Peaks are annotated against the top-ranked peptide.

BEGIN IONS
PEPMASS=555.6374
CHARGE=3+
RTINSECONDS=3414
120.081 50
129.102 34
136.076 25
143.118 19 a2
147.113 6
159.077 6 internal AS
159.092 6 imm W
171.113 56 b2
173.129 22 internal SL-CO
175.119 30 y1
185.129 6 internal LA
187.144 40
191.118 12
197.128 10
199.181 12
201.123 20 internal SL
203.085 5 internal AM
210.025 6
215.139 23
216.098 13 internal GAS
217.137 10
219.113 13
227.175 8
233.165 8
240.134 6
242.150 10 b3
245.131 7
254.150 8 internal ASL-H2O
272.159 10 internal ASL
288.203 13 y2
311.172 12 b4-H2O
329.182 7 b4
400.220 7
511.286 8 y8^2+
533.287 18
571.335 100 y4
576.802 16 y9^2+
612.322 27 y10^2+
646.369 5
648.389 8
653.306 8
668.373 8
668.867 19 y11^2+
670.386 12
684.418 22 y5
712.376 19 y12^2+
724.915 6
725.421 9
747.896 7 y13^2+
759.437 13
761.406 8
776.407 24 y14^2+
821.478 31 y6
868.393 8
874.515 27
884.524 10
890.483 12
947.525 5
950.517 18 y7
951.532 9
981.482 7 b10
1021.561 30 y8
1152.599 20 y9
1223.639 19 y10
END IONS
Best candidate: LGASLAMAEHIPWLR (secure)
Modified residues: none
Elemental formula: C76H121N21O19S
Calculated mass: 1663.8868 Da
Intensity explained: 58%
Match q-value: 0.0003
Precursor neutral mass: 1663.890 Da

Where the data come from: Protein cleavage by trypsin. Note that the instrument was Q Exactive HF.